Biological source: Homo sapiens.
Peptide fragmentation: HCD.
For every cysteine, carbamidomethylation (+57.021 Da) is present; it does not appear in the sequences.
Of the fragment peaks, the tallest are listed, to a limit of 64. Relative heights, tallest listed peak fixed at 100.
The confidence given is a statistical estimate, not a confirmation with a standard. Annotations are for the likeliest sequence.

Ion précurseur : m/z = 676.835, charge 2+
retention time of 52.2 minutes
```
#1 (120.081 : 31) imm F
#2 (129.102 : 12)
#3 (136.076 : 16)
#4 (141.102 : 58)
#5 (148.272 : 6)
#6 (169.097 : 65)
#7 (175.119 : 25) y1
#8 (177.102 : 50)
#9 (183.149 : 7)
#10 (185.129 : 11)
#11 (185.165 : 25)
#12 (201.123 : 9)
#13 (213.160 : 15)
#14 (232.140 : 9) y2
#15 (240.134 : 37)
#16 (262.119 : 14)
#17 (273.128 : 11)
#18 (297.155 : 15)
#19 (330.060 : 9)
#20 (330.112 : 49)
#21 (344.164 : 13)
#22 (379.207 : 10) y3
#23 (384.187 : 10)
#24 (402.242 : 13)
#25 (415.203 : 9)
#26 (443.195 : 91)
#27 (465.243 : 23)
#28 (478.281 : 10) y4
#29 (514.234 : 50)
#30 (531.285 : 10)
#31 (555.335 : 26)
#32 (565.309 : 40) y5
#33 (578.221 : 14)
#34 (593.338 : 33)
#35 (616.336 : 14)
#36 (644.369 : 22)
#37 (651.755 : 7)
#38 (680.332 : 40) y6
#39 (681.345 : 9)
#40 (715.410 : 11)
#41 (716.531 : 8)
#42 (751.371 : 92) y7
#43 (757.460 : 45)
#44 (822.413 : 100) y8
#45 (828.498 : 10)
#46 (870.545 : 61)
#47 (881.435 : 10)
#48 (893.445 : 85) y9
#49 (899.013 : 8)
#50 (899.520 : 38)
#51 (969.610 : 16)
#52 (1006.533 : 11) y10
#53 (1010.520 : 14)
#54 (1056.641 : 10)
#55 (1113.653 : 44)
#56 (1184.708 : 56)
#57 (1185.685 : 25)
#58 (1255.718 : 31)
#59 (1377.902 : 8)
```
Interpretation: CSVLAAAN[Deamidated]SVFGR [0.99]
Modified residues: deamidation on N8
Molecular formula: C57H93N17O19S
Explained intensity: 28%
Protein match: DNA replication licensing factor MCM5 (MCM5, P33992)
Residues the ladder does not order: C1-V3